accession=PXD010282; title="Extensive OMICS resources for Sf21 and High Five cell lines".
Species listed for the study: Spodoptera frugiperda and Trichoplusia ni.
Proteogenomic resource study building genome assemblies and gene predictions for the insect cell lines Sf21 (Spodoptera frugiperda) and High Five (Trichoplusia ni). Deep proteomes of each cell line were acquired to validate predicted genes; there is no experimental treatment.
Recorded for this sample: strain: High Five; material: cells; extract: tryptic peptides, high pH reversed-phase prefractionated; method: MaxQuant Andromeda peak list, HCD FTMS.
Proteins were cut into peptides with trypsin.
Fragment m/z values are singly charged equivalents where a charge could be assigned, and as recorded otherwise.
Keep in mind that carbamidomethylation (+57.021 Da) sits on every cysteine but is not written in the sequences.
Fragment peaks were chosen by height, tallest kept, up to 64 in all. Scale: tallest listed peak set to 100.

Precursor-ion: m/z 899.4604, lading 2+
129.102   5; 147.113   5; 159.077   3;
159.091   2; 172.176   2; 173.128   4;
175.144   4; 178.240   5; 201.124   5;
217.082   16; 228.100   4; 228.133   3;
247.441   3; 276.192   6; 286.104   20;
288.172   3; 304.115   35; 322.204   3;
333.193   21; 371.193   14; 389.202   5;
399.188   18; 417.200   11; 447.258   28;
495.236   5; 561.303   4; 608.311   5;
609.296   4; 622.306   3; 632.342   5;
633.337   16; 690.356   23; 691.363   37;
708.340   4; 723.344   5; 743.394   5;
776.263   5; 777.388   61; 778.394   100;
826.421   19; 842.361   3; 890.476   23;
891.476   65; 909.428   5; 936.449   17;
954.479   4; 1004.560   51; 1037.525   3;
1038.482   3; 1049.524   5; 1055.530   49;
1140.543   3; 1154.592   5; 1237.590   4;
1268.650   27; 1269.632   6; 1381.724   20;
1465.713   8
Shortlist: {"TDSILNVTQGHAIDWK": 0.99}
Modified residues: none | Molecular formula: C79H124N22O26 | Calculated mass: 1796.9057 Da | Precursor mass error: +0.3 ppm | Intensity explained: 39% | Cleavages seen: 12 of 15 | Measured neutral mass: 1796.906 Da
Peak identities: 1055.530 is y9, 691.363 is y12++, 304.115 is b3, 1268.650 is y11, 333.193 is y2, 1381.724 is y12, 286.104 is b3-H2O, 826.421 is y7, 399.188 is b4-H2O, 217.082 is b2, 417.200 is b4, 1465.713 is b14, 389.202 is a4, 632.342 is y5, 743.394 is b7, 1154.592 is y10, 129.102 is y1-H2O, 147.113 is y1, 954.479 is y8, 561.303 is y4, 1037.525 is y9-H2O, 159.091 is Imm-W